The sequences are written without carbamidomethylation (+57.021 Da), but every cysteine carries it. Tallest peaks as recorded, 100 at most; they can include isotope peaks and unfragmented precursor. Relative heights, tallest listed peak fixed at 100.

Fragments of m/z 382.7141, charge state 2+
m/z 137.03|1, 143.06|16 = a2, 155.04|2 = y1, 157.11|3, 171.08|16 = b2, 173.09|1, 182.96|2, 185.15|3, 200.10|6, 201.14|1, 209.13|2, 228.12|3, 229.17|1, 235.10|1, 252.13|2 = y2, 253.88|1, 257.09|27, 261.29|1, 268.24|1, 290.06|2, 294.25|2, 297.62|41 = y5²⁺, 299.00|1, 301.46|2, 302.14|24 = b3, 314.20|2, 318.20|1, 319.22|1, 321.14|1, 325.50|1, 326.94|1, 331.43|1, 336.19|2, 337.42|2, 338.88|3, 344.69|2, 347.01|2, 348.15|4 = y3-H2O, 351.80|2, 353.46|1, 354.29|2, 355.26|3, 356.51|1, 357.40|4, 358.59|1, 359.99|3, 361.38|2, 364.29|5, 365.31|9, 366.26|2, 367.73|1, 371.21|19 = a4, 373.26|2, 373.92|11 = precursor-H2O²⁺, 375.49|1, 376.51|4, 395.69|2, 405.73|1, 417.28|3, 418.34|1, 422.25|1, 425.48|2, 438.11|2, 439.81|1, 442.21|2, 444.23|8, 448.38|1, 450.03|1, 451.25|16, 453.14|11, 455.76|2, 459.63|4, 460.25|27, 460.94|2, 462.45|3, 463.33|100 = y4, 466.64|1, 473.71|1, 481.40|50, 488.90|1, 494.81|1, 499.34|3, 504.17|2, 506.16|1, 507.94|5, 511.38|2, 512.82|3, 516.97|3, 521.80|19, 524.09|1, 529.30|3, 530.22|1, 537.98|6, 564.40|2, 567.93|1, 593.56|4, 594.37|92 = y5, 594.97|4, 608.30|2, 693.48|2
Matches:
  GLMPNPK(+8.01) | 0.99
Modifications: a heavy SILAC label on K7 | Chemical formula: C27[13C]6H57N7[15N]2O9S | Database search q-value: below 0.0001 | Protein match: Large ribosomal subunit protein uL1 (rplA, A6QEJ0) | Species: Staphylococcus aureus | Neutral mass: 763.414 Da | Order not shown by the fragments: G1-L2, P4-N5

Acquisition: Origin (species): Staphylococcus aureus subsp. aureus str. Newman. Enzymatic digestion was performed using trypsin. Fragmentation was carried out by CID. Fragment m/z values are accurate only to about 0.5.